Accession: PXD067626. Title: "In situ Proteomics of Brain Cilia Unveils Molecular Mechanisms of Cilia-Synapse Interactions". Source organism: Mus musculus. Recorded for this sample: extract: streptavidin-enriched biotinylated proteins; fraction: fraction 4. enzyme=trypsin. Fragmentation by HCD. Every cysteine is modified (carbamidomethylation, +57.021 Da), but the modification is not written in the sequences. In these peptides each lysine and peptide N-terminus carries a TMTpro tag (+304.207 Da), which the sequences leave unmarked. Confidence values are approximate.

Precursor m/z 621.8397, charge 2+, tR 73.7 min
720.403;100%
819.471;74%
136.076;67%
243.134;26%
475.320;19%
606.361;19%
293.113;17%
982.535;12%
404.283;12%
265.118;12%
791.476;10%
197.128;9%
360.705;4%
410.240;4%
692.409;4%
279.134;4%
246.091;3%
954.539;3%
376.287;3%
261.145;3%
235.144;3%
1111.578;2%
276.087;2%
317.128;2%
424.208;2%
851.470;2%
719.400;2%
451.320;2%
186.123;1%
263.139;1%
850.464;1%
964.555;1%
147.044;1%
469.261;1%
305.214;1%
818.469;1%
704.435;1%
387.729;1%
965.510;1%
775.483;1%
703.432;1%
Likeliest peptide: VAMNVYEL (confidence 99%)
Modifications: only the fixed ones
Calculated monoisotopic mass: 1241.6651 Da
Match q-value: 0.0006
From protein: Nck-associated protein 1 (Nckap1, P28660)
Protein positions: 954-961
Species: Mus musculus
Observed mass: 1241.665 Da
Order not fixed by the main ion series: none
Marked peaks: 136.076 [Y immonium], 235.144 [VY-CO internal], 243.134 [y2-H2O], 246.091 [MN internal], 261.145 [y2], 263.139 [VY internal], 265.118 [YE-CO internal], 293.113 [YE internal], 305.214 [intact tag], 317.128 [AMN internal], 376.287 [a1], 404.283 [b1], 424.208 [y3], 475.320 [b2], 606.361 [b3], 692.409 [a4], 720.403 [b4], 791.476 [a5], 819.471 [b5], 954.539 [a6], 965.510 [b6-NH3], 982.535 [b6], 1111.578 [b7]